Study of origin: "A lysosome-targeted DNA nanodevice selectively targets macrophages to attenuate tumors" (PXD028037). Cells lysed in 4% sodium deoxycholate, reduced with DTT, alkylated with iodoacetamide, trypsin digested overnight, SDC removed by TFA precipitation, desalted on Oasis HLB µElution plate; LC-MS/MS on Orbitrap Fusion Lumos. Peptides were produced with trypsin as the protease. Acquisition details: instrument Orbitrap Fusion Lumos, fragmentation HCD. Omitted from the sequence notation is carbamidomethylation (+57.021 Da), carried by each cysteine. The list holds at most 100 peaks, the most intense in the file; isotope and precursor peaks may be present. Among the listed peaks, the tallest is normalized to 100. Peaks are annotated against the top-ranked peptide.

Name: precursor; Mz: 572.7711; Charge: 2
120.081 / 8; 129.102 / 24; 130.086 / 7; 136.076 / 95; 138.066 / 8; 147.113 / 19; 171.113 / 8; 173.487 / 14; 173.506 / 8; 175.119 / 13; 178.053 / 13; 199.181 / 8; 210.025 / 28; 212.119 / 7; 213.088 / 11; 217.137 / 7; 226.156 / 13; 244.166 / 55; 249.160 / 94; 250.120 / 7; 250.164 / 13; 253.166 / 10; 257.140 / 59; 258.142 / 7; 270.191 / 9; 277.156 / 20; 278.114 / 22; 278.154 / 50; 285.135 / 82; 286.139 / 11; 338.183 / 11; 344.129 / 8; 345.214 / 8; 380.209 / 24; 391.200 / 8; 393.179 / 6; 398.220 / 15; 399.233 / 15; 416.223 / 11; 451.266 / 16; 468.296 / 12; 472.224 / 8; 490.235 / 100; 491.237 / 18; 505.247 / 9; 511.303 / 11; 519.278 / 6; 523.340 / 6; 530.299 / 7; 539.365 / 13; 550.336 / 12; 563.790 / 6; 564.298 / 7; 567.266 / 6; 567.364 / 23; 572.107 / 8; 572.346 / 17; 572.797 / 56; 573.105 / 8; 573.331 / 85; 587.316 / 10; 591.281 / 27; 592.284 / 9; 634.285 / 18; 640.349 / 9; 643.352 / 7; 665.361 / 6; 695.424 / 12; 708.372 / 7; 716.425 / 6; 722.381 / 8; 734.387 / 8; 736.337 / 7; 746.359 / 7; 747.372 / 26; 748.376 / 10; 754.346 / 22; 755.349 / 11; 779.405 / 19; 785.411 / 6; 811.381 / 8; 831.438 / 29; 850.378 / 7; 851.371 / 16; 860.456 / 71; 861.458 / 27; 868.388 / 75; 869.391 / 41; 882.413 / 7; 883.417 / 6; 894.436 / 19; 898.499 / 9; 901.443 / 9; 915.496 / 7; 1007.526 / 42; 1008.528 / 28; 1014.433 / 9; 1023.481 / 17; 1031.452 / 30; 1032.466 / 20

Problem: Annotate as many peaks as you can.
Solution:
- 147.113: y1 +K
- 278.154: y2 +M
- 393.179: y3 +D
- 490.235: y4 +P
- 591.281: y5 +T
- 754.346: y6 +Y
- 868.388: y7 +N
- 1031.452: y8 +Y
- 277.156: b2 +IY
- 391.200: b3 +N
- 129.102: y1-H2O
- 130.086: y1-NH3
- 472.224: y4-H2O
- 736.337: y6-H2O
- 1014.433: y8-NH3
- 249.160: a2
- 344.129: internal PDM
- 136.076: immonium Y
- 250.164: a2+i
- 491.237: y4+i
- 592.284: y5+i
- 755.349: y6+i
- 869.391: y7+i

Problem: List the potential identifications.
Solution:
#1 IYNYTPDMK (prob. 0.99)
Probable co-eluting peptide: HFLIECTPK, charge 2, m/z 572.79; its peaks: y2 244.166, b2 285.135, y3 345.214, b3 398.220, y4 505.247, b4 511.303, y5 634.285, b5 640.349, y6 747.372, y7 860.456, y8 1007.526